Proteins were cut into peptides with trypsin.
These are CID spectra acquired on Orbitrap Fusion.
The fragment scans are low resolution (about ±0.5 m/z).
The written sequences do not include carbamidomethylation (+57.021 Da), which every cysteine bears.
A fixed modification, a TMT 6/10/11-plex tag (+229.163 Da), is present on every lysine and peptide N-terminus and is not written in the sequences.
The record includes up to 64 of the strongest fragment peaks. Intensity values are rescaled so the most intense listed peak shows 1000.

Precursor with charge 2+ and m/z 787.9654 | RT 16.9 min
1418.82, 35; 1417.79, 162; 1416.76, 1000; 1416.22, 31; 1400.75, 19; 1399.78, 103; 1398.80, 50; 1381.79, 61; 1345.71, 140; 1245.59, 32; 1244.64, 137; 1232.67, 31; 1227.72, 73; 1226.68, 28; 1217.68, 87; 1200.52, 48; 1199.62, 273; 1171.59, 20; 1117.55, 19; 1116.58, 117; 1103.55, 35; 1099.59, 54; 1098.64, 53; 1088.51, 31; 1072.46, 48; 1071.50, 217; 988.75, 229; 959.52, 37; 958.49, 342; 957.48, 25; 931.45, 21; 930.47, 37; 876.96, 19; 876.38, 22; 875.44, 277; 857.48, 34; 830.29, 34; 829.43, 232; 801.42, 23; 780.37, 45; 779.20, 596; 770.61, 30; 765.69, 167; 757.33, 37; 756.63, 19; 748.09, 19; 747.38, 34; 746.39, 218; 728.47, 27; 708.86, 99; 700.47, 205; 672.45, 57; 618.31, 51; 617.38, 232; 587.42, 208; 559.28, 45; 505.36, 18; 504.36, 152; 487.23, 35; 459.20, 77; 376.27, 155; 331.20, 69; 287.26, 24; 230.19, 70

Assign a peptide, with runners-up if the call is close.
TQQIEELQK [99%]

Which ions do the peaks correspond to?
m/z 779.20: parent-H2O^2
m/z 958.49: b6
m/z 875.44: y5
m/z 1199.62: b8
m/z 617.38: y3
m/z 829.43: b5
m/z 988.75: y6
m/z 746.39: y4
m/z 1071.50: b7
m/z 587.42: b3
m/z 700.47: b4
m/z 376.27: y1
m/z 504.36: y2
m/z 1244.64: y8
m/z 1116.58: y7
m/z 459.20: b2
m/z 1227.72: y8-NH3
m/z 331.20: b1
m/z 672.45: a4
m/z 1099.59: y7-NH3
m/z 1098.64: y7-H2O
m/z 618.31: y3 isotope
m/z 1200.52: b8 isotope
m/z 1072.46: b7 isotope
m/z 559.28: a3
m/z 930.47: a6
m/z 959.52: b6 isotope
m/z 487.23: y2-NH3
m/z 830.29: b5 isotope
m/z 747.38: y4 isotope
m/z 857.48: y5-H2O
m/z 1245.59: y8 isotope
m/z 1226.68: y8-H2O
m/z 728.47: y4-H2O
m/z 801.42: a5
m/z 876.38: y5 isotope
m/z 1117.55: y7 isotope
m/z 505.36: y2 isotope

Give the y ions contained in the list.
y1, y2, y3, y4, y5, y6, y7 and y8.

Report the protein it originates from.
Isocitrate lyase (aceA, P0A9G6), residues 5 to 13.

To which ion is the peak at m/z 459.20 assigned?
m/z 459.20 = b2; the first 2 residues (TQ), charge 1+.